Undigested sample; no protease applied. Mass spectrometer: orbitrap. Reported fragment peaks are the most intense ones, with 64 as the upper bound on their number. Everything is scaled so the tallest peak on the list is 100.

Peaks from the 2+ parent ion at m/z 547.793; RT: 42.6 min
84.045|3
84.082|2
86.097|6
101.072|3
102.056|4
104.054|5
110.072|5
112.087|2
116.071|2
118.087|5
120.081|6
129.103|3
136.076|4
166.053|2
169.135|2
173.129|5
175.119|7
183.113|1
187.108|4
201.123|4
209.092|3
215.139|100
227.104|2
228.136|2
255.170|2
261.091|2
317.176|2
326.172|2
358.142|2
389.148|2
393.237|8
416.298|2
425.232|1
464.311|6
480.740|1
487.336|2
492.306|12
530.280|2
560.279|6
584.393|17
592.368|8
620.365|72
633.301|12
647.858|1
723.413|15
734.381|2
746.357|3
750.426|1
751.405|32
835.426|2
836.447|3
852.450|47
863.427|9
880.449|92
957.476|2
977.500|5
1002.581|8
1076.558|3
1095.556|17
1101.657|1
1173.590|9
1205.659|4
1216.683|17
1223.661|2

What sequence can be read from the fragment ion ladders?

From precursor m/z 547.793 and charge 2+, the neutral mass comes to 1093.571 Da.

b series from the N-terminal end, starting value H+ (1.007):
b? 393.237: +392.230 = a stretch that the mass alone does not identify
b? 492.306: +99.069 = V
b? 620.365: +128.059 = Q
b? 751.405: +131.040 = M
b? 880.449: +129.044 = E
b? 977.500: +97.051 = P
Mass difference, last b ion to MH+ minus H2O: 99.07 = V

Result: <gap 392.230>VQMEPV, incomplete where a mass is shown.

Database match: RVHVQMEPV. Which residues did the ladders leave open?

RVH accounts for the 392.230 gap (calc. 392.228).
Total: 1093.570 Da calculated, 1093.571 Da from the precursor.

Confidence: 99%
Ions assigned: 118.09 is y1; 215.14 is y2; 393.24 is b3; 492.31 is b4; 620.37 is b5; 751.41 is b6; 880.45 is b7; 977.50 is b8; 326.17 is y3-H2O; 734.38 is b6-NH3; 863.43 is b7-NH3; 480.74 is b8-NH3++; 464.31 is a4; 592.37 is a5; 723.41 is a6; 852.45 is a7; 209.09 is internal EP-H2O; 227.10 is internal EP; 228.14 is internal VQ; 261.09 is internal ME; 358.14 is internal MEP; 389.15 is internal QME; 84.05 is E-H2O immonium; 101.07 is Q immonium; 102.06 is E immonium; 104.05 is M immonium; 110.07 is H immonium; 112.09 is R-NH3 immonium